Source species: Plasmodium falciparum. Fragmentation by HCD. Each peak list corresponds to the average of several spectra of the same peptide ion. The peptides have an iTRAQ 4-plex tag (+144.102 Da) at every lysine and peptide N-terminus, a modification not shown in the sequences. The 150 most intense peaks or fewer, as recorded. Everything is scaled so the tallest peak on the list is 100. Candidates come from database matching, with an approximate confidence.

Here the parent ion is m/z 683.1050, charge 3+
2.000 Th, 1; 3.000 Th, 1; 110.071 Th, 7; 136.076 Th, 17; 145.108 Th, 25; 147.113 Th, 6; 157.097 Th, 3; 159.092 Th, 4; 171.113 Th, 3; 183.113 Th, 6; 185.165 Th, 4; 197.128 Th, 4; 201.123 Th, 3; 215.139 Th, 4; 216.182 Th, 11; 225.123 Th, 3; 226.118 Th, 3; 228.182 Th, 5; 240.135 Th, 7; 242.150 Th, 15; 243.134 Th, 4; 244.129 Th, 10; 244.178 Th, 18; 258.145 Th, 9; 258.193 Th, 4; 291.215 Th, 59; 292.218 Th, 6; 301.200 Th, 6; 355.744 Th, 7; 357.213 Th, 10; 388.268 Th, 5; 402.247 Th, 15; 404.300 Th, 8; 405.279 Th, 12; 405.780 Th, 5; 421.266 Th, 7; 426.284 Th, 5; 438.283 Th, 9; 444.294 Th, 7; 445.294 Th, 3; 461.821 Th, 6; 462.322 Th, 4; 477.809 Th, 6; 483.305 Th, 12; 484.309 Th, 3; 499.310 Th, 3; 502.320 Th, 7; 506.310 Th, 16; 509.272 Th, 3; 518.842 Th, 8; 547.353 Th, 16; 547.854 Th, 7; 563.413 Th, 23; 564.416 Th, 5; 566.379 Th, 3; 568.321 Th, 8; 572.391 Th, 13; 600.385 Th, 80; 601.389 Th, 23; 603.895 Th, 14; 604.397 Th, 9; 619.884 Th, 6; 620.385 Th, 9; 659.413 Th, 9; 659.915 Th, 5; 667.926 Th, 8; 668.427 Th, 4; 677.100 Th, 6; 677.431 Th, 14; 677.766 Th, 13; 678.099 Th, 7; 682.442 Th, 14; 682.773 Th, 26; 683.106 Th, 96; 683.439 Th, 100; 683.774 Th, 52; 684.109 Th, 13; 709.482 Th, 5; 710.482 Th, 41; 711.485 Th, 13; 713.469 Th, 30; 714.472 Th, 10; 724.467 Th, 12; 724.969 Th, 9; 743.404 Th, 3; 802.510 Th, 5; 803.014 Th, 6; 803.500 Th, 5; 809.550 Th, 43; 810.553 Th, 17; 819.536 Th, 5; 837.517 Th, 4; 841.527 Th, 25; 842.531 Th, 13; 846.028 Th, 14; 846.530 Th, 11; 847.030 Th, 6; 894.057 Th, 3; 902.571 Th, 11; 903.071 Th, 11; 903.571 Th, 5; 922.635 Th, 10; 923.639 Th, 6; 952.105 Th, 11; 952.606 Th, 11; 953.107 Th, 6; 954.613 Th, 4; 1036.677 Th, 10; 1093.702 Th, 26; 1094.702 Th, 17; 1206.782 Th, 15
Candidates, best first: {"VISGVLQLGNIVFKK": "high"}
Modifications: only the fixed ones
Calculated mass: 2046.2931 Da
Residues whose order the peaks leave open: G4-V5
Annotated peaks: [(291.215, "y1"), (563.413, "y2"), (710.482, "y3"), (355.744, "y3++"), (809.550, "y4"), (405.279, "y4++"), (922.635, "y5"), (461.821, "y5++"), (1036.677, "y6"), (518.842, "y6++"), (1093.702, "y7"), (547.353, "y7++"), (1206.782, "y8"), (603.895, "y8++"), (667.926, "y9++"), (724.467, "y10++"), (802.510, "y12++"), (846.028, "y13++"), (902.571, "y14++"), (244.178, "b1"), (444.294, "b3"), (600.385, "b5"), (713.469, "b6"), (841.527, "b7"), (954.613, "b8"), (659.413, "y9-NH3++"), (837.517, "y13-NH3++"), (894.057, "y14-NH3++"), (426.284, "b3-H2O"), (483.305, "b4-H2O"), (216.182, "a1"), (572.391, "a5"), (677.100, "p-H2O+++"), (677.431, "p-NH3+++"), (683.106, "p+++"), (157.097, "int GV"), (171.113, "int LG"), (183.113, "int IS-H2O"), (201.123, "int IS"), (226.118, "int SGV-H2O"), (240.135, "int ISG-H2O"), (242.150, "int LQ"), (244.129, "int SGV"), (258.145, "int ISG"), (357.213, "int ISGV"), (145.108, "whole tag"), (292.218, "y1 isotope"), (405.780, "y4++ isotope"), (445.294, "b3 isotope"), (462.322, "y5++ isotope"), (484.309, "b4-H2O isotope"), (547.854, "y7++ isotope"), (564.416, "y2 isotope"), (601.389, "b5 isotope"), (604.397, "y8++ isotope"), (659.915, "y9-NH3++ isotope"), (668.427, "y9++ isotope"), (677.766, "p-NH3+++ isotope"), (678.099, "p-NH3+++ 2nd isotope"), (683.439, "p+++ isotope"), (683.774, "p+++ 2nd isotope"), (684.109, "p+++ 3rd isotope"), (711.485, "y3 isotope"), (714.472, "b6 isotope"), (724.969, "y10++ isotope"), (803.014, "y12++ isotope"), (810.553, "y4 isotope"), (842.531, "b7 isotope"), (846.530, "y13++ isotope"), (847.030, "y13++ 2nd isotope"), (903.071, "y14++ isotope"), (903.571, "y14++ 2nd isotope"), (923.639, "y5 isotope"), (1094.702, "y7 isotope")]